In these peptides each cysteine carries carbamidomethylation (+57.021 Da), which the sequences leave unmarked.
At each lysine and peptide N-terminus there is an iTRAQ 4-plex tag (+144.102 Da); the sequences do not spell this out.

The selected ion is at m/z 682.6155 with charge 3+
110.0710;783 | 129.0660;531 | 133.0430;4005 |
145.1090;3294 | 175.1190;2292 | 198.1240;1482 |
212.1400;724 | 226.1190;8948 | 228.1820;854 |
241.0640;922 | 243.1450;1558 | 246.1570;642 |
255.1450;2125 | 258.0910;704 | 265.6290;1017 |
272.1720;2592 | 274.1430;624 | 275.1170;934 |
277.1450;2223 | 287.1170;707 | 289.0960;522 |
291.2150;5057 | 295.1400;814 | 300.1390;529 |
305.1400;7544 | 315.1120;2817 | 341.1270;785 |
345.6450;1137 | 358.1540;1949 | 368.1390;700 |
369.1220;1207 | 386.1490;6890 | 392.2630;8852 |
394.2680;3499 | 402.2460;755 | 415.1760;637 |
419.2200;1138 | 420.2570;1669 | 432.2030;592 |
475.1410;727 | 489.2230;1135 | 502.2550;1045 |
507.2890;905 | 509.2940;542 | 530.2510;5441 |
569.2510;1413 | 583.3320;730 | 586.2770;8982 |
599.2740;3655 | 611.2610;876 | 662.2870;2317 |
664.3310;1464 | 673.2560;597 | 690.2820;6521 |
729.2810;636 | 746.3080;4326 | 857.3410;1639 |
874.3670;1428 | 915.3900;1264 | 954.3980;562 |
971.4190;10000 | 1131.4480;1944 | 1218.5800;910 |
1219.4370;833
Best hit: CPQCPQCPQCPGCPR [firm]
PTMs: only the fixed ones; Chemical formula: C77[13C]3H128N27[15N]O25S5; Calculated monoisotopic mass: 2044.8280 Da; Explained intensity: 68%; Bonds covered: 12 of 14; Protein match: CRS4C-6 (AY761185, Q5ERI8); Neutral mass: 2044.825 Da; Residues the ladder does not order: P2-Q3, P5-Q6
Ion assignments:
mz,ion
133.0430,C(cam) immonium
145.1090,intact tag
175.1190,y1
198.1240,PQ-CO internal
226.1190,PQ internal
255.1450,y2-NH3
258.0910,CP internal
272.1720,y2
277.1450,a1
289.0960,QC internal
305.1400,b1
315.1120,CPG internal
386.1490,PQC internal
415.1760,y3-NH3
432.2030,y3
475.1410,CPGC internal
489.2230,y4
502.2550,a3
530.2510,b3
569.2510,y5-NH3
586.2770,y5
611.2610,PQCPQ internal
662.2870,a4
673.2560,b4-NH3
690.2820,b4
729.2810,y6-NH3
746.3080,y6
857.3410,y7-NH3
874.3670,y7
915.3900,b6
954.3980,y8-NH3
971.4190,y8
1131.4480,y9

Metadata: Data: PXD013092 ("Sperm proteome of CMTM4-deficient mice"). The biological source of the sample is Mus musculus. The sample: material: sperm; itraq mix: Cmtm4 knockout and wild type. The proteins were cleaved with trypsin. MS instrument: Q Exactive.